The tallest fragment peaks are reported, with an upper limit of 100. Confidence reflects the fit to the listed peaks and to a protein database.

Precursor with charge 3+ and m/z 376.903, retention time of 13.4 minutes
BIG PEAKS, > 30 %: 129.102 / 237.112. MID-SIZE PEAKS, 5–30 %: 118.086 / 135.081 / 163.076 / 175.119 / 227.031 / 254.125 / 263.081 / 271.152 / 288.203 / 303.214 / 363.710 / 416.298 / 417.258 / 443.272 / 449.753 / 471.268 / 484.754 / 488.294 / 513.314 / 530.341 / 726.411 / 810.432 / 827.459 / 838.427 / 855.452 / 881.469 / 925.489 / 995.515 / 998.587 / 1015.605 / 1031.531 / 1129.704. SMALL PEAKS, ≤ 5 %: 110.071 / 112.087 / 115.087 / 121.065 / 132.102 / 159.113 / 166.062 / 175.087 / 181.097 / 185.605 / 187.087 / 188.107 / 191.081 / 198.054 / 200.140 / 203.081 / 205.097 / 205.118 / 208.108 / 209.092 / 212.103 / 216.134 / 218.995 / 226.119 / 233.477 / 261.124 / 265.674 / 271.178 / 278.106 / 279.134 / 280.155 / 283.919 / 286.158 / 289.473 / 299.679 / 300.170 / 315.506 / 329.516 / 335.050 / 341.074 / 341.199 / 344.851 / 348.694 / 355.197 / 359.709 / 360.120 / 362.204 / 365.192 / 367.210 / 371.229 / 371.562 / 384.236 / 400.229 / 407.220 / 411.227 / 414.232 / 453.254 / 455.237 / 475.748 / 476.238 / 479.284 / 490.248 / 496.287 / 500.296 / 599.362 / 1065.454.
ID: NRLSKNKRL
Certainty: very strong, 99%
Alternative assignments: nothing close
Mods: none
Calculated mass: 1127.6887 Da
Explained intensity: 20%
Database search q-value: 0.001
From protein: Large ribosomal subunit protein mL54 (MRPL54, Q6P161)
Location: 130-138
Order not fixed by the main ion series: N1-R2
What each peak is:
y1 +L 132.102
y2 +R 288.203
y3 +K 416.298
y4 +N 530.341
y4^2+ 265.674
b2 +NR 271.152
b3 +L 384.236
b4 +S 471.268
b5 +K 599.362
y2-NH3 271.178
y3-NH3^2+ 200.140
y4-NH3 513.314
b2-NH3 254.125
b3-NH3 367.210
b4-H2O 453.254
b6-NH3^2+ 348.694
a4 443.272
prec-NH3^3+ 371.229
R-NH3 immonium 112.087

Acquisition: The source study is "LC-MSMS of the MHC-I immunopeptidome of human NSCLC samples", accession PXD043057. The origin of the sample is Homo sapiens. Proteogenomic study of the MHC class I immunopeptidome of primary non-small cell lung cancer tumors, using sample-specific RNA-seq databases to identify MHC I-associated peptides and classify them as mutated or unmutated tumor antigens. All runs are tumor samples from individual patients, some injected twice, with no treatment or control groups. Experimental condition: material: lung tumor tissue; clinical group: non-small cell lung carcinoma; extract: MHC class I immunoprecipitation (W6/32), eluted peptides. No enzymatic digestion preceded the measurement of these peptides. Recorded on orbitrap.